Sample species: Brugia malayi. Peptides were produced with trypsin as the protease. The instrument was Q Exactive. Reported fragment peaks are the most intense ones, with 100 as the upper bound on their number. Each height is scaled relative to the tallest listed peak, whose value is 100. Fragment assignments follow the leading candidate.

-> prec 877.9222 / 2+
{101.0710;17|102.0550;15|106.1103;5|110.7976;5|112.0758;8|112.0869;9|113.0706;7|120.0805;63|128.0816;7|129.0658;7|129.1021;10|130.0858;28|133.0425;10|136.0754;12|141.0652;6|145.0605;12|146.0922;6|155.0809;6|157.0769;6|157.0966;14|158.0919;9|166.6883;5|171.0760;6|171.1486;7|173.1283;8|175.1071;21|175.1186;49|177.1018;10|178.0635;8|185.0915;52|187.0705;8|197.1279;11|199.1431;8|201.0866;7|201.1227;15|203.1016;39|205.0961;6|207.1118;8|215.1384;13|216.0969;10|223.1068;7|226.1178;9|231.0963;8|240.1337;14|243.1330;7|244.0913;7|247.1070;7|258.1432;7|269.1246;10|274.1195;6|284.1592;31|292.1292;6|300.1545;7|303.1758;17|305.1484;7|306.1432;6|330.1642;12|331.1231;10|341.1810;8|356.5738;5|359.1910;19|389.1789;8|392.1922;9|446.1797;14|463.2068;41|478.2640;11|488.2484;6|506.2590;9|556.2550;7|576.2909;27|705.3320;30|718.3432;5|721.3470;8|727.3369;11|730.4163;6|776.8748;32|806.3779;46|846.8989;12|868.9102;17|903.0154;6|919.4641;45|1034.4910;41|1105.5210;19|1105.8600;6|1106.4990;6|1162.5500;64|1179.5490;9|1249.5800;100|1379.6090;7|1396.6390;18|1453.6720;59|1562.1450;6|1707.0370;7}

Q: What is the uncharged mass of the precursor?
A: The expression (m/z − 1.00728) × 2 evaluates to 1753.830 Da.

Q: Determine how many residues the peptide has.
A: The peptide is 16 residues long.

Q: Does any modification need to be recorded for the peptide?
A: Yes. Present: carbamidomethylation on C14.

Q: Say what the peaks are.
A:
175.1186: y1
303.1758: y2
463.2068: y3
576.2909: y4
705.3320: y5
806.3779: y6
919.4641: y7
1034.4910: y8
1105.5210: y9
1162.5500: y10
1249.5800: y11
1396.6390: y12
1453.6720: y13
727.3369: y13²⁺
776.8748: y14²⁺
203.1016: b2
359.1910: b4
506.2590: b5
721.3470: b8
1179.5490: b12
158.0919: y1-NH3
446.1797: y3-NH3
1379.6090: y12-NH3
185.0915: b2-H2O
284.1592: b3-H2O
341.1810: b4-H2O
488.2484: b5-H2O
175.1071: a2
478.2640: a5
868.9102: prec-H2O²⁺
129.0658: int(GA)
129.1021: int(VG-CO)
145.0605: int(SG)
157.0966: int(VG)
173.1283: int(TV-CO)
177.1018: int(GF-CO)
187.0705: int(AD)
197.1279: int(LT-H2O)
201.1227: int(TV)
205.0961: int(GF)
215.1384: int(LT)
216.0969: int(SGA)
231.0963: int(TE)
240.1337: int(TVG-H2O)
243.1330: int(EI)
244.0913: int(GAD)
258.1432: int(TVG)
274.1195: int(IC(cam))
292.1292: int(GFS)
300.1545: int(ADL)
330.1642: int(DLT)
331.1231: int(SGAD)
101.0710: immonium Q
102.0550: immonium E
112.0869: immonium R-NH3
120.0805: immonium F
133.0425: immonium C(cam)

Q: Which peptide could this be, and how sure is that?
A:
  TTVGFSGADLTEIC(cam)QR | firm

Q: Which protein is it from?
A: vesicle-fusing ATPase (Bm1994, A0A0J9XXY9), residues 684 to 699.

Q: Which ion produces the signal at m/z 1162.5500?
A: mz=1162.5500; ion=y10; description=the last 10 residues (GADLTEICQR), charge 1+

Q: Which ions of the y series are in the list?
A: y1, y2, y3, y4, y5, y6, y7, y8, y9, y10, y11, y12, y13 and y14.